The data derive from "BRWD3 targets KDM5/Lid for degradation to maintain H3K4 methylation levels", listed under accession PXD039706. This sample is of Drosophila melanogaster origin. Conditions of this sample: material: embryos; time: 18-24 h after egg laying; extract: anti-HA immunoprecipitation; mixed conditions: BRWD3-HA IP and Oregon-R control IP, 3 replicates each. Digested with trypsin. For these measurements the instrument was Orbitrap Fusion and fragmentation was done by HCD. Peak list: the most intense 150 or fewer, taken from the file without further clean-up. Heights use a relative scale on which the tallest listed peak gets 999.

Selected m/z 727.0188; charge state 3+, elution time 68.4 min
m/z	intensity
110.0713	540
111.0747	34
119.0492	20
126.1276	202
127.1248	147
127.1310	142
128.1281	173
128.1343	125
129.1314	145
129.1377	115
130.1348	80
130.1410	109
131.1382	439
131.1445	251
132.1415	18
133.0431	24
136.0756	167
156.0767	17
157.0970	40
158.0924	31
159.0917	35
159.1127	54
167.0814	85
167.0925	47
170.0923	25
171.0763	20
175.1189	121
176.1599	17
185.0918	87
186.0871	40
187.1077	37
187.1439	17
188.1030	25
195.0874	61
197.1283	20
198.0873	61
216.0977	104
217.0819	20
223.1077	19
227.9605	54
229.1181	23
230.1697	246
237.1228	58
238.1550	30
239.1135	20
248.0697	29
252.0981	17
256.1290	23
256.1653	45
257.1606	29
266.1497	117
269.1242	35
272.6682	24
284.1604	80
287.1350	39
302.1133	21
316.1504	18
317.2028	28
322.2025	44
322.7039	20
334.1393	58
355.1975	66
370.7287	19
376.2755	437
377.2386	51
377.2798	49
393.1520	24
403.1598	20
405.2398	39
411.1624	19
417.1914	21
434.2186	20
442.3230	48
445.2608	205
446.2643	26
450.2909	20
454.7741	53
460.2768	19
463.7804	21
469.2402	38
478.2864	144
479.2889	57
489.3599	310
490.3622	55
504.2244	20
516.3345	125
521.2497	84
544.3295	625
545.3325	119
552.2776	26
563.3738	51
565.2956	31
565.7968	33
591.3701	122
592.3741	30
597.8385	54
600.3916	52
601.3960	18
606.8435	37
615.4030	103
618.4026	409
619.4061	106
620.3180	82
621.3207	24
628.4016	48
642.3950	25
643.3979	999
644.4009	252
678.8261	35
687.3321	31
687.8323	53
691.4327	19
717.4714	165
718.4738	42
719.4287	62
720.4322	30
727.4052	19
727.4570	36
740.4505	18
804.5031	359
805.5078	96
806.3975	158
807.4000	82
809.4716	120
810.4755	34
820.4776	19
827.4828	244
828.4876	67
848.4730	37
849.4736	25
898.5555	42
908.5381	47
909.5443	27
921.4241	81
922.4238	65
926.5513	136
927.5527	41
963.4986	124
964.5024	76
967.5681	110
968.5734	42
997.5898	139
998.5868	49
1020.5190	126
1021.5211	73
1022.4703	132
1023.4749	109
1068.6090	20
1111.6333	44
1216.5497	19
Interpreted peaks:
y(1)+	175.1189
y(3)+	434.2186
y(4)+	521.2497
y(5)+	620.3180
y(6)+	806.3975
y(7)+	921.4241
y(8)+	1022.4703
y(10)+	1216.5497
b(1)+	377.2386
b(2)+	478.2864
b(3)+	591.3701
b(4)+	719.4287
b(5)+	848.4730
b(6)+	963.4986
b(7)+	1020.5190
b(10)++	687.3321
y(1)-NH3+	158.0924
y(2)-NH3+	257.1606
y(3)-NH3+	417.1914
y(4)-NH3+	504.2244
b(2)-H2O+	460.2768
a(2)+	450.2909
a(3)+	563.3738
a(4)+	691.4327
a(5)+	820.4776
internal TDW	403.1598
internal DGHT	411.1624
immonium H	110.0713
immonium C(cam)	133.0431
immonium W	159.0917
cleaved tag	230.1697
reporter	126.1276
reporter	127.1248
reporter	127.1310
reporter	128.1281
reporter	128.1343
reporter	129.1314
reporter	129.1377
reporter	130.1348
reporter	130.1410
reporter	131.1382
reporter	131.1445
immonium H M+1	111.0747
reporter M+1	132.1415
b(2)+ M+1	479.2889
b(3)+ M+1	592.3741
y(5)+ M+1	621.3207
b(4)+ M+1	720.4322
y(6)+ M+1	807.4000
b(5)+ M+1	849.4736
y(7)+ M+1	922.4238
b(6)+ M+1	964.5024
b(7)+ M+1	1021.5211
y(8)+ M+1	1023.4749
Interpretation: [TMT6plex]-FTIQEDGHTDWVSC[Carbamidomethyl]VR
Match probability: 0.99
Elemental formula: C92[13C]4H144N25[15N]O30S | Theoretical neutral mass: 2178.0367 Da | Precursor error: -1.0 ppm | Bonds covered: 14 of 15 | From protein: Small ribosomal subunit protein RACK1 (Rack1, O18640) | Organism: Drosophila melanogaster | Residues whose order the peaks leave open: C14-V15